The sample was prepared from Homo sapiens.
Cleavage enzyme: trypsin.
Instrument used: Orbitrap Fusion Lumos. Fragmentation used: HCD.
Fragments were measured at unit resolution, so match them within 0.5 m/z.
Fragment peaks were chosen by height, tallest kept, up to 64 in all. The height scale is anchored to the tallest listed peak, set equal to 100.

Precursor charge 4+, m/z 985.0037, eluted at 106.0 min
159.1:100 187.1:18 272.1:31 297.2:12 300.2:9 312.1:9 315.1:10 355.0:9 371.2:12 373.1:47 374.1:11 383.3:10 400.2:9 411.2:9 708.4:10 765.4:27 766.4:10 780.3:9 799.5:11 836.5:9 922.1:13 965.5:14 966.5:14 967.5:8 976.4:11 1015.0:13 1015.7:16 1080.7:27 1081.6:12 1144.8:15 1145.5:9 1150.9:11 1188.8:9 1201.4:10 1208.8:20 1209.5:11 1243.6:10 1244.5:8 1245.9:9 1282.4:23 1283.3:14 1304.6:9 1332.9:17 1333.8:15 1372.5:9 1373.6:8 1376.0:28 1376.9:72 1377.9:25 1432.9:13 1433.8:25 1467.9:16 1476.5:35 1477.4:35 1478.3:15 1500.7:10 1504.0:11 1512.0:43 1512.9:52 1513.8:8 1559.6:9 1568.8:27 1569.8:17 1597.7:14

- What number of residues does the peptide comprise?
  The peptide has 35 residues.

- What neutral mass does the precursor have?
  In daltons, 3935.986, from (m/z − 1.00728) × 4.

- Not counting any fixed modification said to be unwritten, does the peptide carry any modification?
  Yep: oxidation on M18.

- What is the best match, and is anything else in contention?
  SVWIGGSILASLSTFQQM(+15.99)WISKQEYDEAGPSIVHR 0.85; SVWIGGSILASLSTFQQMW(+15.99)ISKQEYDEAGPSIVHR 0.05
The peaks do not settle the modification site.

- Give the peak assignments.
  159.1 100 immonium W
187.1 18 b2
272.1 31 b5++
297.2 12 n/a
300.2 9 n/a
312.1 9 y2
315.1 10 n/a
355.0 9 n/a
371.2 12 n/a
373.1 47 b3
374.1 11 b3 isotope
383.3 10 y7++
400.2 9 n/a
411.2 9 y3
708.4 10 y6
765.4 27 y7
766.4 10 y7 isotope
780.3 9 n/a
799.5 11 n/a
836.5 9 y8
922.1 13 n/a
965.5 14 y9
966.5 14 b10-H2O
967.5 8 b10-H2O isotope
976.4 11 n/a
1015.0 13 n/a
1015.7 16 n/a
1080.7 27 n/a
1081.6 12 n/a
1144.8 15 n/a
1145.5 9 n/a
1150.9 11 n/a
1188.8 9 n/a
1201.4 10 n/a
1208.8 20 n/a
1209.5 11 y20++
1243.6 10 y11
1244.5 8 y11 isotope
1245.9 9 n/a
1282.4 23 n/a
1283.3 14 n/a
1304.6 9 n/a
1332.9 17 n/a
1333.8 15 n/a
1372.5 9 y12
1373.6 8 y12 isotope
1376.0 28 n/a
1376.9 72 y23++
1377.9 25 n/a
1432.9 13 n/a
1433.8 25 y24++
1467.9 16 n/a
1476.5 35 n/a
1477.4 35 y25++
1478.3 15 n/a
1500.7 10 y13
1504.0 11 n/a
1512.0 43 n/a
1512.9 52 y26++
1513.8 8 n/a
1559.6 9 n/a
1568.8 27 n/a
1569.8 17 n/a
1597.7 14 n/a